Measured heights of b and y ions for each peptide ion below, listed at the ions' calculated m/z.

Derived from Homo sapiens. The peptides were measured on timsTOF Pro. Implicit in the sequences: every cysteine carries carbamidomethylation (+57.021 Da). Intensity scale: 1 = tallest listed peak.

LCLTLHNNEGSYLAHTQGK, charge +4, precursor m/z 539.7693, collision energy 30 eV
mz[204.13]=0.22[y2]  mz[274.12]=0.26[b2]  mz[285.65]=0.15[y5²⁺]  mz[321.17]=0.21[y6²⁺]  mz[332.19]=0.24[y3]  mz[369.70]=0.19[b6²⁺]  mz[377.71]=0.21[y7²⁺]  mz[387.21]=0.09[b3]
mz[433.24]=0.61[y4]  mz[459.25]=0.10[y8²⁺]  mz[488.25]=0.09[b4]  mz[502.76]=0.17[y9²⁺]  mz[531.27]=0.27[y10²⁺]  mz[570.30]=0.94[y5]  mz[595.79]=0.21[y11²⁺]  mz[641.34]=1.00[y6]
mz[709.84]=0.24[y13²⁺]  mz[738.40]=0.06[b6]  mz[754.42]=0.46[y7]  mz[758.37]=0.07[b13²⁺]  mz[778.37]=0.08[y14²⁺]  mz[852.44]=0.24[b7]  mz[862.41]=0.07[b15²⁺]  mz[917.48]=0.23[y8]
mz[941.97]=0.16[y17²⁺]  mz[966.48]=0.10[b8]  mz[1004.52]=0.12[y9]  mz[1005.48]=0.02[b18²⁺]  mz[1061.54]=0.11[y10]  mz[1095.53]=0.07[b9]  mz[1152.55]=0.16[b10]  mz[1190.58]=0.18[y11]
mz[1239.58]=0.02[b11]

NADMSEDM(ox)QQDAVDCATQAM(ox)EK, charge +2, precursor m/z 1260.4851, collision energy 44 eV
mz[276.16]=0.70[y2]  mz[423.19]=0.91[y3]  mz[432.15]=0.32[b4]  mz[494.23]=0.74[y4]  mz[519.19]=0.36[b5]  mz[622.29]=0.72[y5]  mz[648.23]=0.13[b6]  mz[723.33]=1.00[y6]
mz[763.26]=0.66[b7]  mz[794.37]=0.49[y7]  mz[1038.35]=0.36[b9]  mz[1069.43]=0.75[y9]  mz[1239.53]=0.70[y11]  mz[1352.47]=0.24[b12]  mz[1354.56]=0.17[y12]  mz[1451.54]=0.33[b13]
mz[1482.62]=0.77[y13]  mz[1610.68]=0.11[y14]

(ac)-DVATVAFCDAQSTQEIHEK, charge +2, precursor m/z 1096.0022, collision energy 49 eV
mz[257.11]=0.60[b2]  mz[276.16]=0.47[y2]  mz[328.15]=0.19[b3]  mz[413.21]=0.51[y3]  mz[429.20]=1.00[b4]  mz[526.30]=0.50[y4]  mz[528.27]=0.61[b5]  mz[599.30]=0.90[b6]
mz[655.34]=0.80[y5]  mz[746.37]=0.57[b7]  mz[783.40]=0.39[y6]  mz[884.45]=0.40[y7]  mz[971.48]=0.34[y8]  mz[1170.57]=0.09[y10]  mz[1285.60]=0.19[y11]  mz[1445.63]=0.46[y12]
mz[1592.70]=0.41[y13]  mz[1663.74]=0.39[y14]

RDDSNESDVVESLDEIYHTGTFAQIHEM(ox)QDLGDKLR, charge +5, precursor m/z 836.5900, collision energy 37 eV
mz[351.22]=0.30[y6²⁺]  mz[359.14]=0.63[b6²⁺]  mz[402.66]=0.45[b7²⁺]  mz[416.30]=0.08[y3]  mz[474.19]=0.40[b4]  mz[509.71]=0.74[b9²⁺]  mz[588.24]=0.83[b5]  mz[610.80]=0.58[y10²⁺]
mz[679.33]=0.65[y11²⁺]  mz[701.43]=0.10[y6]  mz[717.28]=1.00[b6]  mz[804.31]=0.38[b7]  mz[816.46]=0.42[y7]  mz[835.42]=0.49[y14²⁺]  mz[919.34]=0.69[b8]  mz[944.52]=0.35[y8]
mz[987.99]=0.62[y17²⁺]  mz[1018.41]=0.43[b9]  mz[1038.51]=0.18[y18²⁺]  mz[1091.55]=0.44[y9]  mz[1117.48]=0.21[b10]  mz[1182.02]=0.65[b21²⁺]

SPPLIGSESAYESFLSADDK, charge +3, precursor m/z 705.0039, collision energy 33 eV
mz[282.14]=0.58[b3]  mz[377.17]=0.83[y3]  mz[395.23]=0.75[b4]  mz[448.20]=0.60[y4]  mz[508.31]=0.43[b5]  mz[535.24]=0.94[y5]  mz[565.33]=0.11[b6]  mz[648.32]=1.00[y6]
mz[652.37]=0.31[b7]  mz[781.41]=0.12[b8]  mz[795.39]=0.59[y7]  mz[868.44]=0.33[b9]  mz[882.42]=0.47[y8]  mz[939.48]=0.60[b10]  mz[964.96]=0.43[y18²⁺]  mz[1011.46]=0.24[y9]
mz[1013.49]=0.32[y19²⁺]  mz[1102.54]=0.55[b11]  mz[1174.53]=0.48[y10]  mz[1231.58]=0.17[b12]  mz[1318.62]=0.12[b13]

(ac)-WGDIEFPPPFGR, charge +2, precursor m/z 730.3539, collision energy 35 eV
mz[232.14]=0.29[y2]  mz[379.21]=0.17[y3]  mz[401.15]=0.27[b3]  mz[476.26]=0.58[y4]  mz[514.23]=0.46[b4]  mz[573.31]=0.13[y5]  mz[643.27]=0.20[b5]  mz[670.37]=1.00[y6]
mz[817.44]=0.40[y7]  mz[946.48]=0.13[y8]  mz[1059.56]=0.16[y9]  mz[1174.59]=0.25[y10]  mz[1231.61]=0.06[y11]

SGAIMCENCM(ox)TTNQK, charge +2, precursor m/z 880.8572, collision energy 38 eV
mz[216.10]=0.75[b3]  mz[329.18]=0.83[b4]  mz[389.21]=1.00[y3]  mz[460.22]=0.67[b5]  mz[490.26]=0.93[y4]  mz[591.31]=0.59[y5]  mz[620.25]=0.36[b6]  mz[738.35]=0.46[y6]
mz[898.38]=0.72[y7]  mz[1012.42]=0.34[y8]  mz[1023.37]=0.24[b9]  mz[1141.46]=0.63[y9]  mz[1271.45]=0.14[b11]  mz[1301.49]=0.30[y10]  mz[1372.50]=0.45[b12]  mz[1432.53]=0.72[y11]

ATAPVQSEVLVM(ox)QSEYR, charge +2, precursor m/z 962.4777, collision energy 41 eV
mz[338.18]=0.87[y2]  mz[341.18]=0.18[b4]  mz[440.25]=0.92[b5]  mz[568.31]=0.35[b6]  mz[682.32]=1.00[y5]  mz[829.35]=0.40[y6]  mz[883.45]=0.47[b9]  mz[928.42]=0.57[y7]
mz[1041.50]=0.63[y8]

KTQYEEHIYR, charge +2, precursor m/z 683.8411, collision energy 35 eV
mz[338.18]=0.78[y2]  mz[358.21]=0.96[b3]  mz[451.27]=0.14[y3]  mz[521.27]=0.86[b4]  mz[588.33]=0.42[y4]  mz[650.31]=0.38[b5]  mz[779.36]=0.32[b6]  mz[846.41]=1.00[y6]
mz[1009.47]=0.44[y7]  mz[1029.50]=0.57[b8]  mz[1137.53]=0.14[y8]  mz[1192.56]=0.14[b9]  mz[1238.58]=0.81[y9]

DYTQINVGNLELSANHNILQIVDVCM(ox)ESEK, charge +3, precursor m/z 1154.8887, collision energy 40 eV
mz[279.10]=0.37[b2]  mz[363.19]=0.39[y3]  mz[380.15]=0.46[b3]  mz[492.23]=0.22[y4]  mz[508.20]=0.66[b4]  mz[621.29]=0.41[b5]  mz[639.27]=0.75[y5]  mz[677.30]=0.46[y11²⁺]
mz[733.85]=0.33[y12²⁺]  mz[735.33]=0.52[b6]  mz[799.30]=0.24[y6]  mz[834.40]=0.41[b7]  mz[898.36]=0.58[y7]  mz[998.99]=0.10[b18²⁺]  mz[1008.48]=0.52[y17²⁺]  mz[1013.39]=0.55[y8]
mz[1052.00]=0.42[y18²⁺]  mz[1055.53]=0.22[b19²⁺]  mz[1108.54]=0.37[y19²⁺]  mz[1112.46]=0.53[y9]  mz[1118.55]=0.46[b10]  mz[1119.56]=0.49[b20²⁺]  mz[1176.10]=0.61[b21²⁺]  mz[1225.54]=0.23[y10]
mz[1225.64]=1.00[b22²⁺]  mz[1247.59]=0.44[b11]  mz[1315.13]=0.47[y23²⁺]  mz[1353.60]=0.32[y11]  mz[1421.69]=0.68[y25²⁺]  mz[1478.23]=0.14[y26²⁺]

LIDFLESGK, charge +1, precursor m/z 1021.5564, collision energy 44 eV
mz[291.17]=0.93[y3]  mz[342.20]=1.00[b3]  mz[420.21]=0.97[y4]  mz[489.27]=0.67[b4]  mz[533.29]=0.31[y5]  mz[680.36]=0.88[y6]  mz[731.40]=0.81[b6]  mz[795.39]=0.76[y7]
mz[818.43]=0.94[b7]  mz[875.45]=0.49[b8]

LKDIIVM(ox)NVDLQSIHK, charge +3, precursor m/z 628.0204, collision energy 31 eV
mz[284.17]=0.52[y2]  mz[357.21]=0.66[b3]  mz[415.25]=0.33[b7²⁺]  mz[420.73]=0.55[y7²⁺]  mz[470.30]=0.21[b4]  mz[472.27]=1.00[b8²⁺]  mz[484.29]=0.40[y4]  mz[579.32]=0.50[b10²⁺]
mz[583.38]=0.39[b5]  mz[600.81]=0.51[y10²⁺]  mz[612.35]=0.36[y5]  mz[650.34]=0.50[y11²⁺]  mz[682.45]=0.42[b6]  mz[725.43]=0.64[y6]  mz[763.42]=0.88[y13²⁺]  mz[820.94]=0.56[y14²⁺]
mz[829.49]=0.42[b7]  mz[840.46]=0.64[y7]  mz[939.53]=0.41[y8]  mz[943.53]=0.08[b8]  mz[1157.62]=0.44[b10]

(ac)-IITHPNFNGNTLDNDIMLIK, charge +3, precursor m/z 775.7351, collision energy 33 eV
mz[260.20]=0.48[y2]  mz[269.19]=0.46[b2]  mz[373.28]=0.59[y3]  mz[490.25]=0.43[b8²⁺]  mz[504.32]=0.35[y4]  mz[507.29]=0.34[b4]  mz[518.76]=1.00[b9²⁺]  mz[537.80]=0.26[y9²⁺]
mz[575.79]=0.82[b10²⁺]  mz[588.32]=0.06[y10²⁺]  mz[617.41]=0.22[y5]  mz[626.31]=0.49[b11²⁺]  mz[673.85]=0.50[y12²⁺]  mz[682.85]=0.44[b12²⁺]  mz[718.39]=0.44[b6]  mz[730.87]=0.34[y13²⁺]
mz[732.43]=0.23[y6]  mz[797.39]=0.28[b14²⁺]  mz[846.48]=0.29[y7]  mz[854.90]=0.50[b15²⁺]  mz[865.46]=0.38[b7]  mz[909.96]=0.29[y16²⁺]  mz[911.44]=0.26[b16²⁺]  mz[961.50]=0.71[y8]
mz[979.50]=0.43[b8]  mz[1029.01]=0.30[y18²⁺]  mz[1036.52]=0.06[b9]  mz[1074.59]=0.48[y9]  mz[1085.55]=0.44[y19²⁺]  mz[1150.56]=0.47[b10]  mz[1175.63]=0.26[y10]  mz[1251.61]=0.20[b11]
mz[1289.68]=0.19[y11]  mz[1346.70]=0.31[y12]  mz[1364.70]=0.34[b12]